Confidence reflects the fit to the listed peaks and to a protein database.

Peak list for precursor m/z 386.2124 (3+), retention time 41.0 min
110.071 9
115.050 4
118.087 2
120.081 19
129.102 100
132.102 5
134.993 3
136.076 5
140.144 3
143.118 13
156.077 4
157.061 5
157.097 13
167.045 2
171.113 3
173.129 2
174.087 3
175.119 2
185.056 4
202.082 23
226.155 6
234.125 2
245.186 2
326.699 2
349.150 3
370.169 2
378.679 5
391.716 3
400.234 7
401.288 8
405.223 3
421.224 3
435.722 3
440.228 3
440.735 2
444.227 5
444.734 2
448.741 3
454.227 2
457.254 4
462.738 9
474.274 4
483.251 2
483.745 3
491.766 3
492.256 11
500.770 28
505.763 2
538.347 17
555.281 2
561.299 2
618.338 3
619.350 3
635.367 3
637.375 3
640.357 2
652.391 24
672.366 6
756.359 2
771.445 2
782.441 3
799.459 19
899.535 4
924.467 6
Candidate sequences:
- GVSNFNHRLL, probability 99%
Mods: none | Chemical formula: C51H81N17O14 | Theoretical neutral mass: 1155.6149 Da | Precursor mass error: +0.4 ppm | From protein: Aldo-keto reductase family 1 member C2 (AKR1C2, P52895) | Position in protein: 164-173 | Organism: Homo sapiens | Neutral mass: 1155.615 Da
Peak assignments: 110.07 (imm. H), 120.08 (imm. F), 129.10 (a2), 132.10 (y1), 157.10 (b2), 174.09 (internal SN-CO), 202.08 (internal SN), 245.19 (y2), 326.70 (y5++), 349.15 (internal SNF), 378.68 (b7++), 391.72 (y6-NH3++), 400.23 (y6++), 401.29 (y3), 448.74 (y7-NH3++), 457.25 (y7++), 491.77 (y8-H2O++), 492.26 (y8-NH3++), 500.77 (y8++), 538.35 (y4), 555.28 (internal FNHR), 635.37 (y5-NH3), 652.39 (y5), 799.46 (y6)

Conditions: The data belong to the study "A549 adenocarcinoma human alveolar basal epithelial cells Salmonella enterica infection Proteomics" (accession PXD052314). Species listed for the study: Escherichia coli and Homo sapiens. Conditions of this sample: strain: A549; material: cells. Prep note: protease digestion skipped. Note that the data were acquired on Orbitrap Exploris 480 with HCD fragmentation.